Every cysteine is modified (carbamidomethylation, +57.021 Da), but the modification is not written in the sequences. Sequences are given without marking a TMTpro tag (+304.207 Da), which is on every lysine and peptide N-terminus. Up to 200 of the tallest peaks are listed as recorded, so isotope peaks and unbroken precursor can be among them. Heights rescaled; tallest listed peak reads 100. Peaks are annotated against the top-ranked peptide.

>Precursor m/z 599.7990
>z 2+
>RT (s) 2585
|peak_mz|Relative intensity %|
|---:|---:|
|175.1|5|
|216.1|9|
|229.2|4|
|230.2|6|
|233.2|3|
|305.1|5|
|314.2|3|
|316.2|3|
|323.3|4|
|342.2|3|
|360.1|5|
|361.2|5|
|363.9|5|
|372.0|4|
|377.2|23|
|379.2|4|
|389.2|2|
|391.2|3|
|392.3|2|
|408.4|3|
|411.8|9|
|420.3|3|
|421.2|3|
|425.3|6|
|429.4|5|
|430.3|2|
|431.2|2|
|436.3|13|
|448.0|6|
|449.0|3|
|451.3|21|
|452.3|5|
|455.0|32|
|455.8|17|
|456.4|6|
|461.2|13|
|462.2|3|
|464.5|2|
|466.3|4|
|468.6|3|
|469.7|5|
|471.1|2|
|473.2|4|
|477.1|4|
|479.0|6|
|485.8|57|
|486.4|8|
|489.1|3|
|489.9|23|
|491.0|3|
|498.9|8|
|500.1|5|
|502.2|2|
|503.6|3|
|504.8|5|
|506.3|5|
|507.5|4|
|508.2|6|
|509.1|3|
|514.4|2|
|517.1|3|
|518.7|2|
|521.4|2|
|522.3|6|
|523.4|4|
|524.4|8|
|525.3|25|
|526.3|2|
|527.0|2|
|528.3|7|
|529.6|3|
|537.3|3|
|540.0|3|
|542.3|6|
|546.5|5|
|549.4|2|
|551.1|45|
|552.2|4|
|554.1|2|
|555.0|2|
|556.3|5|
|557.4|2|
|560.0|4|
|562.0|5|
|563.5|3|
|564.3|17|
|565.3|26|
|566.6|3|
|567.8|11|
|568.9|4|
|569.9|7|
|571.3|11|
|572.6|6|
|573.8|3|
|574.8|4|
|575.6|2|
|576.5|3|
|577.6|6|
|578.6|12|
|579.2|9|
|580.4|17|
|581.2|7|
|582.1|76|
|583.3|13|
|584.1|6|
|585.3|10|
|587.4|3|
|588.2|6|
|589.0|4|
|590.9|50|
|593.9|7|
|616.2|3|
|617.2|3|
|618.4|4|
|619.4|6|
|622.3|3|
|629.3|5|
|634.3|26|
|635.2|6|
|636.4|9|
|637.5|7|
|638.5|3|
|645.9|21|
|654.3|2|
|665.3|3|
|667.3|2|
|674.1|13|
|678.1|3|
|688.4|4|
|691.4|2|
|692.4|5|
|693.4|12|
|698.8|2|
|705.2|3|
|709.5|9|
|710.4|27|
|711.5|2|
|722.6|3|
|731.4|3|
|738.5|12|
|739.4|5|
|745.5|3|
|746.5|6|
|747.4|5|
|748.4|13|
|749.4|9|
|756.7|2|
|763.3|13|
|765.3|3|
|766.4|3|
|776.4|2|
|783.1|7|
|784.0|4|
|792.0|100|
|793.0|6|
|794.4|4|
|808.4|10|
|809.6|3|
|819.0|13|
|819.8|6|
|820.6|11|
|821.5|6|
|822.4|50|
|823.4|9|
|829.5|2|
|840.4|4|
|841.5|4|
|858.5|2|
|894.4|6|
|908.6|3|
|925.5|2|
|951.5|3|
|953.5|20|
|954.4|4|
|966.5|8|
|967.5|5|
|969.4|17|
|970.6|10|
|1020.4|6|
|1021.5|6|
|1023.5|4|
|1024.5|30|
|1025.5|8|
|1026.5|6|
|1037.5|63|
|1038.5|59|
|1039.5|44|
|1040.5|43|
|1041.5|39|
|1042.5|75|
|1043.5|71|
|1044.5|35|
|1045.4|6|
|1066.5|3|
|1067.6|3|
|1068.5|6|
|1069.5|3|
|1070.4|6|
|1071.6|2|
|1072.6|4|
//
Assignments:
mz,ion
175.1,y1 +R
377.2,y3 +MA
634.3,y5 +QE
763.3,y6 +E
436.3,b1 +M
565.3,b2 +E
693.4,b3 +Q
822.4,b4 +E
953.5,b5 +M
1024.5,b6 +A
616.2,y5-H2O
537.3,a2
590.9,precursor-H2O++
635.2,y5 M+1
823.4,b4 M+1
954.4,b5 M+1
1025.5,b6 M+1
Putative peptide: MEQEMAR (90%)
Modified residues: only the fixed ones
Theoretical neutral mass: 1197.5807 Da
Precursor error: +2.3 ppm
Intensity explained: 15%
Species: Rattus norvegicus
Observed mass: 1197.583 Da
Order taken from the database: none

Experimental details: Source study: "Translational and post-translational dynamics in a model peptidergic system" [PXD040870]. Taxon: Rattus norvegicus. Experimental condition: strain: Sprague Dawley; material: supraoptic nucleus (neuronal cell bodies); group: treatments mixed within TMT plex: control and 48 h water deprivation; fraction: 13. Peptides were produced with trypsin as the protease. Mass spectrometer Orbitrap Fusion Lumos, fragmentation CID. Low-resolution MS/MS; allow 0.5 m/z on fragment masses.